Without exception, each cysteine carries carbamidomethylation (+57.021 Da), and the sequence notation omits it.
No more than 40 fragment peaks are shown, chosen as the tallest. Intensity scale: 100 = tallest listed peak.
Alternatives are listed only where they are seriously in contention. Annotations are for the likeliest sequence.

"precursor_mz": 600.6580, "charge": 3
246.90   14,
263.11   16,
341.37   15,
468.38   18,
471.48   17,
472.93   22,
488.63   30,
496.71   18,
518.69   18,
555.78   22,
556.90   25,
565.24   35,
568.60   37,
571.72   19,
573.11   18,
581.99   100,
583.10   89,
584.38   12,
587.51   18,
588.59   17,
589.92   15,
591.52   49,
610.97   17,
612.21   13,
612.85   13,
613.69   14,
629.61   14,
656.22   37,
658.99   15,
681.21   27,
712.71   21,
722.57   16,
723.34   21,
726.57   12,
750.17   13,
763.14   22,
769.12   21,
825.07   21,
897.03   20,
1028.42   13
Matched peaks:
263.11,b2+
1028.42,b10+
571.72,b11++
656.22,b13++
Assignment: YVSNFTGTTGLAVITQK
Confidence in the match: high, 90%
PTMs: none; Formula: C81H130N20O26; Calculated monoisotopic mass: 1798.9465 Da; Intensity explained: 9%; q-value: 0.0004; Protein: Xaa-Pro aminopeptidase (C8U37_10998, A0A2T5IKI3); Protein positions: 29-45; Neutral mass: 1798.952 Da; Residues whose order the peaks leave open: Y1-V2, S3-G10, A12-V13, I14-K17

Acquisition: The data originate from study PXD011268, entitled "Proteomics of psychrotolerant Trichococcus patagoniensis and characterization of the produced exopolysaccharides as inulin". Sample: Trichococcus patagoniensis. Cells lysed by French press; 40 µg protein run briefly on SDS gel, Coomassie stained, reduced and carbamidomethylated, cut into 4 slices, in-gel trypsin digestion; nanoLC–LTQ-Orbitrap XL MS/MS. Sample details: strain: DSM 18806T; material: cells; treatment: growth at 30 °C; extract: French press lysate, in-gel tryptic digest; fraction: gel slice b. The protein sample was treated with trypsin for digestion. The method of fragmentation was CID. Fragment m/z values are accurate only to about 0.5.